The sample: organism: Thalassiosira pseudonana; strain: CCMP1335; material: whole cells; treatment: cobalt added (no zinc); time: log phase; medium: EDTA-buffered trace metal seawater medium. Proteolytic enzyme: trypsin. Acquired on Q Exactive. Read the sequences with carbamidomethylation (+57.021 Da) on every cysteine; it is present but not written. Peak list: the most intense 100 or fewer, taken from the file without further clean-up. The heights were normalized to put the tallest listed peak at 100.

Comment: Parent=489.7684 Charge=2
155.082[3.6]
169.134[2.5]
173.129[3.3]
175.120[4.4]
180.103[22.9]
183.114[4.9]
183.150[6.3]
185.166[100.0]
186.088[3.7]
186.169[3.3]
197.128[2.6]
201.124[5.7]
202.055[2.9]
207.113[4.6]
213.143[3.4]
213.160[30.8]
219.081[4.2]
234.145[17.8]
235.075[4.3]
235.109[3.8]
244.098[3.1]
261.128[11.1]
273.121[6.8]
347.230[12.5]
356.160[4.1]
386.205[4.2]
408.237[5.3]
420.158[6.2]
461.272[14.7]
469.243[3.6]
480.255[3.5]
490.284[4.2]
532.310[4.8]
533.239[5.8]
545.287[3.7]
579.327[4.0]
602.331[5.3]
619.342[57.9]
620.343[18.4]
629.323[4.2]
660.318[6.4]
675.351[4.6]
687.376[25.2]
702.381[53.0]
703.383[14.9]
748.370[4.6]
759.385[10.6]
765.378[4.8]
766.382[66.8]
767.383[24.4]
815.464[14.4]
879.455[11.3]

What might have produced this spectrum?
1) VLM[Oxidation]SANLSK (almost certain)

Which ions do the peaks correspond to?
173.129 [internal-LS-CO], 183.114 [internal-LS-H2O], 185.166 [a2+], 186.088 [internal-AN], 186.169 [a2+ iso1], 201.124 [internal-LS], 213.160 [b2+], 234.145 [y2+], 235.075 [internal-M[Oxidation]S], 261.128 [internal-LM[Oxidation]], 273.121 [internal-SAN], 347.230 [y3+], 386.205 [internal-SANL], 420.158 [internal-M[Oxidation]SAN], 461.272 [y4+], 532.310 [y5+], 619.342 [y6+], 620.343 [y6+ iso1], 702.381 [y7-CH4SO+], 703.383 [y7-CH4SO+ iso1], 748.370 [y7-H2O+], 766.382 [y7+], 767.383 [y7+ iso1], 815.464 [y8-CH4SO+], 879.455 [y8+]

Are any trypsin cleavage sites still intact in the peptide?
None.

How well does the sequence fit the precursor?
Computed m/z 489.7681, giving +0.7 ppm error.

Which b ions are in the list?
b2.